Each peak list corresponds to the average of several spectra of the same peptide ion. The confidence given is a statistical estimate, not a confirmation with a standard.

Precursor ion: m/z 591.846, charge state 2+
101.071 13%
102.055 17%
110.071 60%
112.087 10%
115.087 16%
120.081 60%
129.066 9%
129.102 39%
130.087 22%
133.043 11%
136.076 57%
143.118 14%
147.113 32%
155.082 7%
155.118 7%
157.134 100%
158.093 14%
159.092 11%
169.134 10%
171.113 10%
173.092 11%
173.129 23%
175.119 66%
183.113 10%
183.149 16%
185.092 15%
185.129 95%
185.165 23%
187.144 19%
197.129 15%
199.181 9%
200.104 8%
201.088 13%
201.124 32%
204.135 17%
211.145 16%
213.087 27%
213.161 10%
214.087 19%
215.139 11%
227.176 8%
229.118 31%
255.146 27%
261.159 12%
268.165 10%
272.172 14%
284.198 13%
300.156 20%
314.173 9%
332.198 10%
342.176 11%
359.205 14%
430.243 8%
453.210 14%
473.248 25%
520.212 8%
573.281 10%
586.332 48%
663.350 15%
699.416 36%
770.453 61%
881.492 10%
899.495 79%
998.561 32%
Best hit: ALVEAILNSPR, probability 99%
Modified residues: none
Elemental formula: C52H91N15O16
Monoisotopic mass: 1181.6768 Da
Explained intensity: 57%
Protein: Inner membrane protein YlaC (ylaC, P0AAS0)
Position in protein: 112-122
Residues the ladder does not order: A1-L2
Assignments:
101.071 13% n/a
102.055 17% imm. E
110.071 60% n/a
112.087 10% imm. R-NH3
115.087 16% n/a
120.081 60% n/a
129.066 9% n/a
129.102 39% n/a
130.087 22% n/a
133.043 11% n/a
136.076 57% n/a
143.118 14% n/a
147.113 32% n/a
155.082 7% n/a
155.118 7% n/a
157.134 100% a2
158.093 14% y1-NH3
159.092 11% n/a
169.134 10% n/a
171.113 10% n/a
173.092 11% int EA-CO
173.129 23% n/a
175.119 66% y1
183.113 10% n/a
183.149 16% n/a
185.092 15% int SP
185.129 95% b2
185.165 23% int LV-CO
187.144 19% n/a
197.129 15% n/a
199.181 9% int IL-CO
200.104 8% n/a
201.088 13% int EA
201.124 32% int VE-CO
204.135 17% n/a
211.145 16% n/a
213.087 27% n/a
213.161 10% int LV
214.087 19% n/a
215.139 11% n/a
227.176 8% int IL
229.118 31% int VE
255.146 27% y2-NH3
261.159 12% n/a
268.165 10% n/a
272.172 14% y2
284.198 13% b3
300.156 20% int VEA
314.173 9% int EAI
332.198 10% n/a
342.176 11% y3-NH3
359.205 14% y3
430.243 8% n/a
453.210 14% n/a
473.248 25% y4
520.212 8% n/a
573.281 10% n/a
586.332 48% y5
663.350 15% n/a
699.416 36% y6
770.453 61% y7
881.492 10% y8-H2O
899.495 79% y8
998.561 32% y9

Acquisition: Species of origin: Escherichia coli. Note that fragmentation was by HCD.